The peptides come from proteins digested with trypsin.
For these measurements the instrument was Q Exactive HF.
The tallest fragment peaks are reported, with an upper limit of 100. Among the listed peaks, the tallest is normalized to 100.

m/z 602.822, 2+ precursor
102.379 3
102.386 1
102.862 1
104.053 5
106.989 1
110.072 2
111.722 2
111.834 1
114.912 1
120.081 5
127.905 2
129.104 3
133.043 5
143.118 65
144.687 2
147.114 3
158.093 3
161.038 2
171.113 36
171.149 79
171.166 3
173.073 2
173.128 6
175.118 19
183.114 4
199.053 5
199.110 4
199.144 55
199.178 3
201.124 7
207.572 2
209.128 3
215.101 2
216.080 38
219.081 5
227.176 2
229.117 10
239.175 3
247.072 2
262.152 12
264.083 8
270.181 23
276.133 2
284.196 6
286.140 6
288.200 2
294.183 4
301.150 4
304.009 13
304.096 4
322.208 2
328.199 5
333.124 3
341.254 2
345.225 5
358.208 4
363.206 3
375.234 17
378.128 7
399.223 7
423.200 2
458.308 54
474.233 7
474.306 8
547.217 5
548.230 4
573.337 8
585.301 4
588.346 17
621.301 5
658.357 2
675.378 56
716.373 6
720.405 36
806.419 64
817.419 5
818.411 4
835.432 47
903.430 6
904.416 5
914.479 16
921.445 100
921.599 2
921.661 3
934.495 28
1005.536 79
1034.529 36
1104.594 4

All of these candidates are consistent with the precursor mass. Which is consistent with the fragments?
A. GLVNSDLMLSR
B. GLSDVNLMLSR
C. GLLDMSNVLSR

Best fit: C
Count of matched b and y ions: 6 for A, 5 for B and 12 for C.

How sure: secure, 99%
Assignments: 104.053: Imm-M | 143.118: a2 | 158.093: y1-NH3 | 171.113: b2 | 173.128: int(LS-CO) | 175.118: y1 | 183.114: int(LS-H2O) | 201.124: int(LS) | 219.081: int(MS) | 227.176: int(LL) | 229.117: int(LD) | 262.152: y2 | 284.196: b3 | 301.150: int(SNV) | 333.124: int(MSN) | 358.208: y3-NH3 | 375.234: y3 | 399.223: b4 | 474.306: y4 | 588.346: y5 | 658.357: y6-NH3 | 675.378: y6 | 806.419: y7 | 903.430: y8-H2O | 904.416: y8-NH3 | 921.445: y8 | 1034.529: y9
Probable second peptide in the scan: VVAVDFDIGLR, 2+, precursor 602.34. Ions: 199.144: b2 | 270.181: b3 | 345.225: y3 | 458.308: y4 | 573.337: y5 | 720.405: y6 | 835.432: y7 | 934.495: y8 | 1005.536: y9